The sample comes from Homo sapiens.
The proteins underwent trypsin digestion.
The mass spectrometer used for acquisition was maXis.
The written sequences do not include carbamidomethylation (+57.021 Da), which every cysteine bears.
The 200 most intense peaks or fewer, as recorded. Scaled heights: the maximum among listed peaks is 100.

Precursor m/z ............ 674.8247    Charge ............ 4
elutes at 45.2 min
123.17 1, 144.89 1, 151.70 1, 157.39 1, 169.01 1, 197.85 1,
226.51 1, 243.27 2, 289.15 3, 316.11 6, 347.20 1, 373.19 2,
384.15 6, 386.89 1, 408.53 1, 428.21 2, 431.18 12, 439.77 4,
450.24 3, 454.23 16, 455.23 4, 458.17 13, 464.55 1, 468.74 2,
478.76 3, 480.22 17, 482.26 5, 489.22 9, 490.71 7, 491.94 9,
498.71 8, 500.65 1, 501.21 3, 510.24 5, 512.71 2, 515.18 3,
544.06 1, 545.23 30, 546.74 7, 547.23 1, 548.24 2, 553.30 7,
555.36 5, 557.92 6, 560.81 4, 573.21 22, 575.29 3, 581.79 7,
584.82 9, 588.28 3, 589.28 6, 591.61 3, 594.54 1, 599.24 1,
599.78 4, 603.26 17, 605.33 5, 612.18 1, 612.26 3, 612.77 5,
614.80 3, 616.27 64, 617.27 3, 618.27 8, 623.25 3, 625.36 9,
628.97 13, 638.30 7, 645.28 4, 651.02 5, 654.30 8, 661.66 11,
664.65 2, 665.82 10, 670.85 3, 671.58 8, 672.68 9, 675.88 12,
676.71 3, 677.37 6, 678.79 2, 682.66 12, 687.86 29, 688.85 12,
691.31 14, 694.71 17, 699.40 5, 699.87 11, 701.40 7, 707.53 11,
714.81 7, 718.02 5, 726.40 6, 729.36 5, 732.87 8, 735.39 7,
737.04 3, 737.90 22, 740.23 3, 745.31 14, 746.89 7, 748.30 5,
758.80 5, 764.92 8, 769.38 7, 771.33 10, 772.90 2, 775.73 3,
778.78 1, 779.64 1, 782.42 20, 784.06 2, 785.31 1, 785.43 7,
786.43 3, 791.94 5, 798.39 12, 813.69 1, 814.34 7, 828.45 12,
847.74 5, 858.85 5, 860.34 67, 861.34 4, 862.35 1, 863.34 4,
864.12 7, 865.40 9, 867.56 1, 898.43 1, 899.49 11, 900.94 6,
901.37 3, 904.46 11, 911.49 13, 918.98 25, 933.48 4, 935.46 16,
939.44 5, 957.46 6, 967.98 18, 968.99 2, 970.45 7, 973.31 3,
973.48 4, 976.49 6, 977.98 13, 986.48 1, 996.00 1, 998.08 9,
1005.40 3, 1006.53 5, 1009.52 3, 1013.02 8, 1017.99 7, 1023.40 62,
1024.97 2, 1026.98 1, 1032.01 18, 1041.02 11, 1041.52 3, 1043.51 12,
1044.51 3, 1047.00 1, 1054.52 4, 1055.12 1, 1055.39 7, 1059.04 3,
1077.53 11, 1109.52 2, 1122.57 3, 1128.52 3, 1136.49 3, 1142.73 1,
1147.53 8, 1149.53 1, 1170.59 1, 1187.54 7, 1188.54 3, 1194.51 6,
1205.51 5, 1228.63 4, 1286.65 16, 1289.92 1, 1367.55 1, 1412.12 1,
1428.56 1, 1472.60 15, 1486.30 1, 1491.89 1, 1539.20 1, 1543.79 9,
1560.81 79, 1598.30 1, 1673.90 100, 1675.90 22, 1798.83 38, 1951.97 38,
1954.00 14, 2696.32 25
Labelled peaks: none made
Assignment: unassigned
Measured neutral mass: 2695.270 Da